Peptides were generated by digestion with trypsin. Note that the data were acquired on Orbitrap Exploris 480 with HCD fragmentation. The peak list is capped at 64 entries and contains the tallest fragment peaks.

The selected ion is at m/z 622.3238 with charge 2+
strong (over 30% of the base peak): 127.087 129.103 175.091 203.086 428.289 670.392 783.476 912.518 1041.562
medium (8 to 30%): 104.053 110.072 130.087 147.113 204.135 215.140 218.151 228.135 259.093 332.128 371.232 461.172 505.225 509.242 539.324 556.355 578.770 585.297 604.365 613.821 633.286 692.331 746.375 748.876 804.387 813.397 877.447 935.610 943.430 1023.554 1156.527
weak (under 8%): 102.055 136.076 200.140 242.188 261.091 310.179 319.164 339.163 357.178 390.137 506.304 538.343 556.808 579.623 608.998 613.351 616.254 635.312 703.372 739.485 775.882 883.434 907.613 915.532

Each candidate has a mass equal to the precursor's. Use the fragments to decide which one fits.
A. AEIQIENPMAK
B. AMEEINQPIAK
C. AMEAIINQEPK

B, namely AMEEINQPIAK. Matched fragment ions of the b and y series: 2 for A, 10 for B and 5 for C.

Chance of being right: 0.99
Peaks accounted for:
ion	m/z
y1-H2O	129.10
a2	175.09
y4	428.29
y9	1041.56
y6	670.39
y7	783.48
y8	912.52
b2	203.09
y1	147.11
y2	218.15
int. EE	259.09
b3	332.13
b4	461.17
y9-H2O	1023.55
y5-NH3	539.32
int. IN	228.14
y1-NH3	130.09
imm(M)	104.05
y2-H2O	200.14
int. EIN	357.18
imm(E)	102.06
int. ME	261.09
int. MEE	390.14
Probably co-isolated: IKEINLGTDHIQGEDGK [z=3] - y2 204.14, b2 242.19, y3 319.16, b3 371.23, y5 505.23, y6 633.29, y7 746.38, y8 883.43, y11 1156.53